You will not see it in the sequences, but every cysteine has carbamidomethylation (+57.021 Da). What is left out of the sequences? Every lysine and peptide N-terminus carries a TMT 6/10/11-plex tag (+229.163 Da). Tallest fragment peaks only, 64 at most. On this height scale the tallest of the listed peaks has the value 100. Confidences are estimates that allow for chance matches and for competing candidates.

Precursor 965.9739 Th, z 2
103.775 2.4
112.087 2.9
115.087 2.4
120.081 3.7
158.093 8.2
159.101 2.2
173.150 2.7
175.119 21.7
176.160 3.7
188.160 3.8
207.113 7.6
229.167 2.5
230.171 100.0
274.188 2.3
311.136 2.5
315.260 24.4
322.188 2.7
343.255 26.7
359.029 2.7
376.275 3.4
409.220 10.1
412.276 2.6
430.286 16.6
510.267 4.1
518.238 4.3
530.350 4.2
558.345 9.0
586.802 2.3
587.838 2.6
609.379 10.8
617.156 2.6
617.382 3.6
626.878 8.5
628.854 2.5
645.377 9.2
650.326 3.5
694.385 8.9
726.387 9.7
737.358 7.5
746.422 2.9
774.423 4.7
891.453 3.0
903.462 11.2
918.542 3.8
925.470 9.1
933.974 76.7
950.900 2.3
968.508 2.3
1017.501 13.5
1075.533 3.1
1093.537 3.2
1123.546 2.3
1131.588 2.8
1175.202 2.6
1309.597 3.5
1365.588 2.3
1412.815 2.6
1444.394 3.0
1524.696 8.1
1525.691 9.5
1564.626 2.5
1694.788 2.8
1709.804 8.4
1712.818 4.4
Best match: LSQSEENISGM[Oxidation]TSFR 0.99
Modified residues: oxidation on M11
Share of listed intensity explained: 72%
Observed mass: 1929.933 Da
Residues the ladder does not order: I8-M11
Annotated peaks:
230.17 → intact tag
933.97 → precursor-64^2
343.26 → b1
315.26 → a1
175.12 → y1
430.29 → b2
1017.50 → b7
903.46 → b6
409.22 → y3
1525.69 → y14-64 isotope
645.38 → b4
558.35 → b3
158.09 → y1-17
1524.70 → y14-64
737.36 → y7-64
774.42 → b5
530.35 → a3
510.27 → y4
120.08 → imm F
617.38 → a4
1309.60 → y12-64
650.33 → y6-64
746.42 → a5
112.09 → imm R-17
322.19 → y2
412.28 → b2-18

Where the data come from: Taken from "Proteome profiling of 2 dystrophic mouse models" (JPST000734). Sample species: Mus musculus. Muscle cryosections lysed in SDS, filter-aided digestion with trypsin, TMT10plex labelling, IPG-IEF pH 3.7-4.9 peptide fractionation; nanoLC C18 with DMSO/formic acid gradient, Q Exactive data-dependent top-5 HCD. Recorded for this sample: strain: C57BL/6 background; material: tibialis anterior muscle; health: mixed: healthy and Duchenne muscular dystrophy models; time: 16 weeks of age; multiplexed genotypes: wild type, mdx, mdx52 (3 mice each); fraction: IEF fraction 51. Digestion of the proteins employed trypsin. Tandem mass spectra were obtained on Q Exactive by means of HCD fragmentation.